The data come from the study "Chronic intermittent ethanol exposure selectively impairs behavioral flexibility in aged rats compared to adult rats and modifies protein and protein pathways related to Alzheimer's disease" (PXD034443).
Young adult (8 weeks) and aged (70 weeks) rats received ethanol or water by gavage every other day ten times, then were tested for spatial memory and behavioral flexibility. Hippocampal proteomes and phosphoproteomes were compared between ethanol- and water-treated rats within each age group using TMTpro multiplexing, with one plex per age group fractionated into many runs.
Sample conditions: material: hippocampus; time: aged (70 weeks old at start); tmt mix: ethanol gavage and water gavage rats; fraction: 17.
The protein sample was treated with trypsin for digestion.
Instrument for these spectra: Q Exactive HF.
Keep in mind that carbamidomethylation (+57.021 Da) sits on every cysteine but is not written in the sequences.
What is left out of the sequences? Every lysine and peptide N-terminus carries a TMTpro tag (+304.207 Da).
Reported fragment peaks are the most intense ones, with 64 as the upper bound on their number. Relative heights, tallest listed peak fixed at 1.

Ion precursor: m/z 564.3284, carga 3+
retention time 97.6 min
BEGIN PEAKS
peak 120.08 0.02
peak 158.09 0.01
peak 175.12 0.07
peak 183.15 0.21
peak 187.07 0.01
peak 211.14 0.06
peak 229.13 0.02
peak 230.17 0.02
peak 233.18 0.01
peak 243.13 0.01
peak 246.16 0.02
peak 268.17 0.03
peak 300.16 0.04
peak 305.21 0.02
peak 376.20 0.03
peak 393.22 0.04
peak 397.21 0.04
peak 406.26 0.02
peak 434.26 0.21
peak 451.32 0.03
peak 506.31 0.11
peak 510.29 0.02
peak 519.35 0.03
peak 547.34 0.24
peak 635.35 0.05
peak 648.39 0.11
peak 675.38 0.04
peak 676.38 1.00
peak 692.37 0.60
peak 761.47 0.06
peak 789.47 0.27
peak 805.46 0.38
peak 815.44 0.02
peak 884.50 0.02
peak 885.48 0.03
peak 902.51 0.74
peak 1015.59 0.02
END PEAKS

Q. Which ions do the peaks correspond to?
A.
175.12  y1
246.16  y2
393.22  y3
506.31  y4
635.35  y5
692.37  y6
805.46  y7
902.51  y8
1015.59  y9
434.26  b1
547.34  b2
676.38  b3
789.47  b4
158.09  y1-NH3
229.13  y2-NH3
376.20  y3-NH3
884.50  y8-H2O
885.48  y8-NH3
406.26  a1
519.35  a2
648.39  a3
761.47  a4
183.15  internal-IP-CO
187.07  internal-GE
211.14  internal-IP
243.13  internal-IE
268.17  internal-PLG
300.16  internal-LGE
397.21  internal-PLGE
510.29  internal-PLGEL
120.08  Imm-F
305.21  cleaved tag

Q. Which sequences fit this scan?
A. EIEIPLGELFAR - 99%

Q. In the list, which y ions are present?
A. y1, y2, y3, y4, y5, y6, y7, y8 and y9.

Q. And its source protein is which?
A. F-box protein 41 (Fbxo41, A0A0G2K9A9), residues 147 to 158.

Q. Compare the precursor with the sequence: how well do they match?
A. Calc. m/z 564.3281, error +0.4 ppm.